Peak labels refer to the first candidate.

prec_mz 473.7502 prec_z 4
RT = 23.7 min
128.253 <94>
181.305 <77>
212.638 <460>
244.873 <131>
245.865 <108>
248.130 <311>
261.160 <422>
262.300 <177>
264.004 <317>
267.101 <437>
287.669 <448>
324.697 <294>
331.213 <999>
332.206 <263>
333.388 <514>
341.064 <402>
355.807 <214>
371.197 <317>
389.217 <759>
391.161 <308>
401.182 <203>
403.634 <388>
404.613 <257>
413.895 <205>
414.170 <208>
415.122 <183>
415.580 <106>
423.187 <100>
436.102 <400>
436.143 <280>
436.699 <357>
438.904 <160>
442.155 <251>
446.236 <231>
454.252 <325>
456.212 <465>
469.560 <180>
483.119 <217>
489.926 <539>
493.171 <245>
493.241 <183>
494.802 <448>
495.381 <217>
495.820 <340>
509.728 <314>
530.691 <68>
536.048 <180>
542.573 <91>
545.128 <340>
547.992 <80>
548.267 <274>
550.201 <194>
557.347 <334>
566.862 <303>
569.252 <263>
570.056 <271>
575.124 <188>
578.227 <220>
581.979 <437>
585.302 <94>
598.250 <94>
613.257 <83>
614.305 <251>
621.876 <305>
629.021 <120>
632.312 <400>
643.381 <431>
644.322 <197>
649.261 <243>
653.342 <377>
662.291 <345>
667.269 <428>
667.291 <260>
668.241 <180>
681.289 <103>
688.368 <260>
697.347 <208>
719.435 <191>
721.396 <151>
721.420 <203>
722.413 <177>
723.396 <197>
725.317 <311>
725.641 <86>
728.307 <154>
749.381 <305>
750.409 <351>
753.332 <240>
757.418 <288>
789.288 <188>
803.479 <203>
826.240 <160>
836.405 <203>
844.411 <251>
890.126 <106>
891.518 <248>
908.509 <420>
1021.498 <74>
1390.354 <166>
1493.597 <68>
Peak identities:
ion	m/z
y3+ +VGR	331.213
y4+ +D	446.236
y5++ +K	287.669
y6+ +F	721.396
y8++ +VS	454.252
y13++	749.381
b7++	436.699
b8++ +L	493.241
y12-NH3++	697.347
What it could be:
* RTHSDQFLVSFKDVGR (0.90)
Elemental formula: C83H130N26O25; Calculated monoisotopic mass: 1890.9700 Da; Explained intensity: 12%; Bonds covered: 7 of 15; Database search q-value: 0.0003; Protein: ATP synthase F(1) complex subunit gamma, mitochondrial (Atp5f1c, Q91VR2); Order taken from the database: R1-H3, S4-F7, V9-S10, V14-R16

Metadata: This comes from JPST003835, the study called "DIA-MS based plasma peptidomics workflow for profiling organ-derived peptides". Sample origin: Mus musculus. Experimental condition: material: liver; extract: endogenous peptide extract. Which protease was used? None; the peptides were measured undigested. The peptides were measured on timsTOF HT.